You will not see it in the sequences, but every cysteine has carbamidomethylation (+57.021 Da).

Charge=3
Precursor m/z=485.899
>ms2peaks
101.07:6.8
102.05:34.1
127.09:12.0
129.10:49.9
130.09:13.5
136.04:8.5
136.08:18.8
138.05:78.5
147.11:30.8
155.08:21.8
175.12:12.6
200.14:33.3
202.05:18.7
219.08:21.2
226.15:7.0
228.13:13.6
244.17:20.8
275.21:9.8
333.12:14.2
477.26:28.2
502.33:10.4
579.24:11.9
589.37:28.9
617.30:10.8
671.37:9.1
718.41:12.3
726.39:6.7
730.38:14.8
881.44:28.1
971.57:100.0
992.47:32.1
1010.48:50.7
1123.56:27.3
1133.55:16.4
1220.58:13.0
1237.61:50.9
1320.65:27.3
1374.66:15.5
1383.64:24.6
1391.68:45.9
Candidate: AM(+15.99)NLEM(+31.99)ESNLKK, probability 90%
PTMs: oxidation on M2 and dioxidation on M6; Bond coverage: 9 of 11; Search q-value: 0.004
Annotation: 102.05 is immonium E; 129.10 is y1-H2O; 130.09 is y1-NH3; 147.11 is y1; 155.08 is b2-CH4SO; 219.08 is b2; 275.21 is y2; 333.12 is b3; 502.33 is y4; 589.37 is y5; 718.41 is y6; 881.44 is y7; 992.47 is y8-H2O; 1010.48 is y8; 1123.56 is y9; 1220.58 is y10-NH3; 1237.61 is y10; 1320.65 is y11-CH4SO

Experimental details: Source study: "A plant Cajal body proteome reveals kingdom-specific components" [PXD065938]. Sample organism: Nicotiana benthamiana. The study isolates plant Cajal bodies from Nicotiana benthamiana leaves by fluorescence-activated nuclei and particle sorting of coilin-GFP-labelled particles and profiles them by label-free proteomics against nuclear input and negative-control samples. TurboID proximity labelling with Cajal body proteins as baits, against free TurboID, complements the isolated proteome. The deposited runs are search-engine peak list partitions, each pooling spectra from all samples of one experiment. Experimental condition: material: leaf nuclear fractions and isolated Cajal bodies; extract: fluorescence-activated sorted nuclei and particles, crosslink reversed; method: label-free, Orbitrap Exploris 480, top20 HCD; pooled peak list. Proteins were subjected to digestion with trypsin. Multiply charged fragments may be listed at their singly charged m/z, since the data were charge-deconvoluted.